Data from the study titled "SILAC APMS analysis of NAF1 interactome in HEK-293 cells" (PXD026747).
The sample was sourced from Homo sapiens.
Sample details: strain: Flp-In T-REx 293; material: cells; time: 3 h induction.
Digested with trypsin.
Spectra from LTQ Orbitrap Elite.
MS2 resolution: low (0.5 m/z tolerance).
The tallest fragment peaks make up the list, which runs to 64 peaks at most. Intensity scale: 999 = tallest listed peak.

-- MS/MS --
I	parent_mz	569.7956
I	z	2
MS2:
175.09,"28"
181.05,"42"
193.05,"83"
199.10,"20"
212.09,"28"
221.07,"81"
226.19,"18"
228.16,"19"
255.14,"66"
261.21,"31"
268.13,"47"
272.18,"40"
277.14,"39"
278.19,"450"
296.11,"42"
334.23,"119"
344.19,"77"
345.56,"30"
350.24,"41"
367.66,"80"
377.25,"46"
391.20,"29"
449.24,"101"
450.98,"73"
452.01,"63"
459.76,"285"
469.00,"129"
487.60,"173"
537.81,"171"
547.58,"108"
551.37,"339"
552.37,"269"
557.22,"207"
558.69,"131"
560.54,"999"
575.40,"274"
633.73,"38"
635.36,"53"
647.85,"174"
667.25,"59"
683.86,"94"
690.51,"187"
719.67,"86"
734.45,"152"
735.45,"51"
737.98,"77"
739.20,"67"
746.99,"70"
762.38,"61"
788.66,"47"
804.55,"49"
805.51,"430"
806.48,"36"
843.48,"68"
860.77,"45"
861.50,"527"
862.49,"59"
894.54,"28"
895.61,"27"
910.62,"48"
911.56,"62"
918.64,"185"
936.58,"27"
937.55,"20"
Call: GYLDDPTVPR(+6.02) 0.99
Modifications: a heavy SILAC label on R10
Monoisotopic mass: 1137.5762 Da
Precursor error: +0.4 ppm
Share of listed intensity explained: 55%
Backbone bonds with an ion: 7 of 9
Protein: Glucose-6-phosphate 1-dehydrogenase (G6PD, P11413)
Position in protein: 321-330
Organism: Homo sapiens
Neutral mass: 1137.577 Da
Order not shown by the fragments: G1-Y2, P6-T7
Identified fragments:
* 181.05 = y1
* 278.19 = y2
* 377.25 = y3
* 575.40 = y5
* 690.51 = y6
* 805.51 = y7
* 918.64 = y8
* 459.76 = y8^2
* 221.07 = b2
* 334.23 = b3
* 449.24 = b4
* 762.38 = b7
* 861.50 = b8
* 261.21 = y2-17
* 843.48 = b8-18
* 193.05 = a2
* 734.45 = a7
* 560.54 = prec-18^2
* 806.48 = y7+i
* 862.49 = b8+i